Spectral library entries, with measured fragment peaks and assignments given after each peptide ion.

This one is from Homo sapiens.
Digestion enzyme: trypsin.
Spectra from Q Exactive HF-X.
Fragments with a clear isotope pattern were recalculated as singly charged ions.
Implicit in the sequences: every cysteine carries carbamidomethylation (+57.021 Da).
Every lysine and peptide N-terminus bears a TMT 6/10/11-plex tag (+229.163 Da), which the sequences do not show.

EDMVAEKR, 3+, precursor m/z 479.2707
102.055;3.9[immonium E] 104.053;4.1[immonium M] 110.071;17.9 112.087;4.2[immonium R-17] 158.092;4.1[y1-17]
175.119;26.9[y1] 230.170;30.7[intact tag] 359.212;3.6[b1] 376.255;5.9 376.276;4.9
471.314;5.4 474.240;31.1[b2] 515.303;3.0 515.350;4.2[y2-17] 528.335;8.5
532.377;31.1[y2] 605.280;20.8[b3] 631.342;3.6[b7^2+] 637.399;9.4 639.340;4.7
644.393;3.5[y3-17] 704.349;8.7[b4] 715.430;6.6[y4-17] 732.456;3.9[y4] 775.386;6.1[b5]
807.448;3.8 904.429;7.2[b6] 921.458;3.2 957.486;3.9 962.565;22.6[y6]
1077.592;7.7[y7] 1123.548;6.8 1125.567;6.8 1206.635;5.5 1233.690;4.1
1248.647;3.4 1262.653;8.5 1279.676;76.7 1308.674;3.2 1435.797;100.0[precursor]
Chance of being right: 99%

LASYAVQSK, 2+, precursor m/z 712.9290
101.071;11.2[immonium Q] 110.071;14.7 115.087;8.6 173.150;8.7 175.119;36.6
210.025;8.2 226.119;8.7 230.170;92.9[intact tag] 258.091;32.3 303.178;29.8
315.259;10.3[a1] 323.172;12.6 330.233;9.1 343.254;18.9[b1] 358.228;46.4
376.276;30.5[y1] 414.291;9.6[b2] 452.214;9.5 463.307;11.4[y2] 473.329;100.0[a3]
501.323;9.5[b3] 503.257;23.1 591.366;11.4[y3] 615.312;8.9 716.361;15.0
735.424;15.5[b5] 744.356;50.4 761.471;9.2[y5] 834.491;9.8[b6] 841.407;13.2
843.497;9.8 844.500;10.3 899.361;11.6 1082.604;9.6[y8] 1268.730;27.7
1424.689;18.9 1424.849;78.8[precursor] 1633.721;33.6 1978.842;13.2 1981.850;20.5
Chance of being right: 99%

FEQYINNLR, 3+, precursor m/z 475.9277
101.071;7.5[immonium Q] 102.055;8.9[immonium E] 110.071;10.1 119.049;6.6 136.076;100.0[immonium Y]
158.092;6.4[y1-17] 175.119;26.5[y1] 228.134;6.5[internal IN] 229.093;15.2[internal NN] 230.170;49.7[intact tag]
271.177;8.3[y2-17] 288.203;7.8[y2] 342.177;7.8[internal INN] 343.254;11.4 349.243;12.1[a1]
363.721;5.8 376.275;15.4 377.239;39.9[b1] 385.219;5.1[y3-17] 402.246;10.1[y3]
447.312;5.6 456.339;9.3 478.287;17.0[a2] 499.262;14.6[y4-17] 506.282;58.8[b2]
516.289;72.7[y4] 523.308;30.2 527.257;6.4 585.381;8.1 606.346;20.9[a3]
629.373;33.1[y5] 634.341;73.7[b3] 752.383;9.0 769.409;12.1[a4] 792.437;9.1[y6]
797.404;15.5[b4] 903.639;6.0 951.295;13.5 1068.337;6.4 1425.596;6.4
Chance of being right: 99%